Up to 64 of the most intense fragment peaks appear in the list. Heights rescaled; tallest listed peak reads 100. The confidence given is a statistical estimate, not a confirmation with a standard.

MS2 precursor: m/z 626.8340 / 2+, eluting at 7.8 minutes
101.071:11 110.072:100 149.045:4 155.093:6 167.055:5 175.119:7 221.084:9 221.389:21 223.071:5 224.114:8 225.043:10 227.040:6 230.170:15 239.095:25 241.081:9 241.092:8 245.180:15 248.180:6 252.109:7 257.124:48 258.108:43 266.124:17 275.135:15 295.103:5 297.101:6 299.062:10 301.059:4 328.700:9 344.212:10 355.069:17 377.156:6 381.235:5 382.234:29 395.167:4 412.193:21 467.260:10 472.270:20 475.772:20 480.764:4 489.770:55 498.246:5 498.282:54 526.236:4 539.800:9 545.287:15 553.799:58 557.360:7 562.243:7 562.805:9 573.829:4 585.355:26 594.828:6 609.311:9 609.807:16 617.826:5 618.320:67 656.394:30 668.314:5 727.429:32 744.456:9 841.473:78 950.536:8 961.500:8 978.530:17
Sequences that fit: {"(tmt)-NQIAANHQQ": "99%"}
Molecular formula: C49[13C]4H86N17[15N]O17; Precursor error: +0.9 ppm; Intensity explained: 66%; Bonds covered: 8 of 8; Neutral mass: 1251.653 Da; Cleavage: one end was not made by the enzyme
Ions assigned: 101.071 [Imm-Q] | 110.072 [Imm-H] | 224.114 [internal NH-CO] | 230.170 [whole tag] | 252.109 [internal NH] | 257.124 [y2-H2O] | 258.108 [y2-NH3] | 266.124 [internal HQ] | 275.135 [y2] | 344.212 [b1] | 395.167 [y3-NH3] | 412.193 [y3] | 472.270 [b2] | 480.764 [b7-H2O^2+] | 489.770 [b7^2+] | 526.236 [y4] | 545.287 [b8-NH3^2+] | 553.799 [b8^2+] | 557.360 [a3] | 585.355 [b3] | 617.826 [precursor-H2O^2+] | 618.320 [precursor-NH3^2+] | 656.394 [b4] | 668.314 [y6] | 727.429 [b5] | 841.473 [b6] | 950.536 [a7] | 961.500 [b7-NH3] | 978.530 [b7]

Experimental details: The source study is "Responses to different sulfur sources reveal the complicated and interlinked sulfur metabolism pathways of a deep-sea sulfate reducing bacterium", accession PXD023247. Material from Oceanidesulfovibrio marinus was analysed. Experimental condition: run type: fraction series; strain: CS1; material: cells. Digestion: trypsin. Fragmentation by HCD; spectra measured on Q Exactive Plus.